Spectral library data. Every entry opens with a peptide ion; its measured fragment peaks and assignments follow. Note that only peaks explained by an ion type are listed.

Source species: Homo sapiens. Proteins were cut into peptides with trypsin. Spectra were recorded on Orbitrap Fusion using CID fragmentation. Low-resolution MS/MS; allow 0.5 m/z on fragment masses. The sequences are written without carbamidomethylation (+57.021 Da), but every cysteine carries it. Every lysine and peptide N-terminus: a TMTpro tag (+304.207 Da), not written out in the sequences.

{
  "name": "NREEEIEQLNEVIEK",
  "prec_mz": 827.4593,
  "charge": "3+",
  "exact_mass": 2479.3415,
  "Mz": [451.34, 562.41, 580.36, 581.35, 667.04, 693.52, 694.53, 723.60, 780.51, 792.54, 793.51, 845.18, 894.61, 921.64, 951.24, 1015.77, 1035.63, 1148.75],
  "int": [0.21, 0.06, 0.35, 0.08, 0.19, 0.51, 0.11, 0.28, 0.36, 0.21, 0.05, 0.65, 1.00, 0.08, 0.51, 0.29, 0.08, 0.04],
  "assignment": ["y1", "y2-H2O", "y2", "y2 13C", "b8++", "y3", "y3 13C", "b9++", "b10++", "y4", "y4 13C", "b11++", "b12++", "y5", "b13++", "b14++", "y6", "y7"]
}
Estimated confidence: almost certain, 99%

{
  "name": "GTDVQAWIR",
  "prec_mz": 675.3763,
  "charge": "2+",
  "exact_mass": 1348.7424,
  "Mz": [457.36, 474.32, 545.25, 578.32, 579.32, 656.39, 666.48, 772.50, 773.47, 805.50, 806.51, 876.50, 877.52, 887.51, 988.52, 1045.58, 1062.53, 1063.52, 1175.65, 1176.61],
  "int": [0.05, 0.03, 0.03, 0.92, 0.13, 0.05, 0.27, 1.00, 0.35, 0.11, 0.04, 0.25, 0.08, 0.04, 0.05, 0.04, 0.11, 0.05, 0.16, 0.09],
  "assignment": ["y3-NH3", "y3", "y4", "b3", "b3 13C", "y5-NH3", "prec-H2O++", "y6", "y6 13C", "b5", "b5 13C", "b6", "b6 13C", "y7", "y8", "b7-NH3", "b7", "b7 13C", "b8", "b8 13C"]
}
Estimated confidence: almost certain, 99%

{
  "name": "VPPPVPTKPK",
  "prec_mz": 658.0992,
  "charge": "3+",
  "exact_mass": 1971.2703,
  "Mz": [376.35, 404.32, 405.24, 451.40, 523.81, 548.43, 549.36, 590.06, 639.60, 688.22, 713.29, 736.86, 784.99, 794.59, 795.70, 1178.92],
  "int": [0.10, 0.52, 0.06, 0.03, 0.24, 0.15, 0.03, 0.42, 0.03, 0.07, 0.15, 0.08, 1.00, 0.08, 0.04, 0.03],
  "assignment": ["a1", "b1", "b1 13C", "y1", "y9+++", "y2", "y2 13C", "y5++", "y6++", "y7++", "b8++", "y8++", "y9++", "b5", "b5 13C", "y5"]
}
Estimated confidence: almost certain, 98%